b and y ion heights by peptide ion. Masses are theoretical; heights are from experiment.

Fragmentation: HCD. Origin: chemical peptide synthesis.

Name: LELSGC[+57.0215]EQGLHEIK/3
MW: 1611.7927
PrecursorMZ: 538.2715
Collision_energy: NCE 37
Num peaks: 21
147.113 33 y1
243.134 100 b2
260.197 29 y2
263.653 1 y4++
356.218 4 b3
389.239 16 y3
477.256 2 y8++
526.298 41 y4
557.271 12 y9++
585.782 18 y10++
629.298 28 y11++
639.382 8 y5
677.309 3 b12++
685.840 7 y12++
696.404 43 y6
824.462 15 y7
953.505 22 y8
1113.536 6 y9
1170.557 13 y10
1224.568 2 b11
1257.589 13 y11

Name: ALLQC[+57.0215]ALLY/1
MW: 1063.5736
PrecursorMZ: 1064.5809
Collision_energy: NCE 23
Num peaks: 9
298.213 1 b3
426.271 4 b4
586.302 18 b5
639.317 11 y5
657.339 39 b6
767.376 7 y6
770.423 100 b7
880.460 4 y7
883.507 94 b8

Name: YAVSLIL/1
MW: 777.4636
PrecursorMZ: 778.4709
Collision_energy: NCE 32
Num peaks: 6
235.108 100 b2
245.186 28 y2
334.176 34 b3
421.208 31 b4
534.292 54 b5
647.376 12 b6

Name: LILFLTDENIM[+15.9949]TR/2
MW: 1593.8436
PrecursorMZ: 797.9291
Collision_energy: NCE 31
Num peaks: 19
175.119 4 y1
227.175 100 b2
276.167 6 y2
340.259 53 b3
423.202 10 y3
487.328 27 b4
498.227 2 y8++
536.286 5 y4
554.769 4 y9++
600.412 3 b5
628.303 3 y10++
650.329 12 y5
684.845 2 y11++
779.372 18 y6
894.399 30 y7
995.446 75 y8
1108.530 44 y9
1255.599 26 y10
1368.683 14 y11

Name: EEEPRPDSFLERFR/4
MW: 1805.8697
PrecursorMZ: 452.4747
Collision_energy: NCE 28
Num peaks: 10
360.711 2 y5++
389.537 2 y9+++
434.245 1 y6++
441.570 8 y10+++
473.921 100 y11+++
477.761 9 y7++
516.935 18 y12+++
535.275 2 y8++
559.950 5 y13+++
583.801 9 y9++